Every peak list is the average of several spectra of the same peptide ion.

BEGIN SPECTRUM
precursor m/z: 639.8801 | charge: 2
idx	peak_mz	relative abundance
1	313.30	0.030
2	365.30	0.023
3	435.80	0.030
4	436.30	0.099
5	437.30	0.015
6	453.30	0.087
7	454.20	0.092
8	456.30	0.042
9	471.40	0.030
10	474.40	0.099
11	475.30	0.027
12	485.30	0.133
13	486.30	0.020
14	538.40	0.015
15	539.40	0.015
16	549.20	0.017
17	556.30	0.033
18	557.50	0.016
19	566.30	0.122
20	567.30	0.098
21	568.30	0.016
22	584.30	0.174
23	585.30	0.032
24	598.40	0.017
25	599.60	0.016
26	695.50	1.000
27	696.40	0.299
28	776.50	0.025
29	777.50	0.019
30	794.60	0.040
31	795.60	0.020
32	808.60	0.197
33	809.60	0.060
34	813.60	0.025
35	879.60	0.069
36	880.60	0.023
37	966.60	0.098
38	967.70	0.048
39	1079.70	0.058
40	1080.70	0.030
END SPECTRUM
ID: QALSALPLPVNR
Posterior probability: 99%
Alternatives: none in contention
Modified residues: none; Molecular formula: C57H99N17O16; Monoisotopic mass: 1277.7456 Da; From protein: DNA helicase IV (helD, P15038); Residues: 134-145; Organism: Escherichia coli; Order not shown by the fragments: Q1-A2, P9-R12
Ion assignments: 313.30 b3, 453.30 b5-H2O, 454.20 b5-NH3, 471.40 b5, 485.30 y4, 486.30 y4 isotope, 566.30 b6-H2O, 584.30 b6, 585.30 b6 isotope, 598.40 y5, 695.50 y6, 696.40 y6 isotope, 776.50 b8-H2O, 794.60 b8, 795.60 b8 isotope, 808.60 y7, 809.60 y7 isotope, 879.60 y8, 880.60 y8 isotope, 966.60 y9, 967.70 y9 isotope, 1079.70 y10, 1080.70 y10 isotope

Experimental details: The sample is from Escherichia coli. Dissociation method: CID. Fragment m/z values are accurate only to about 0.5.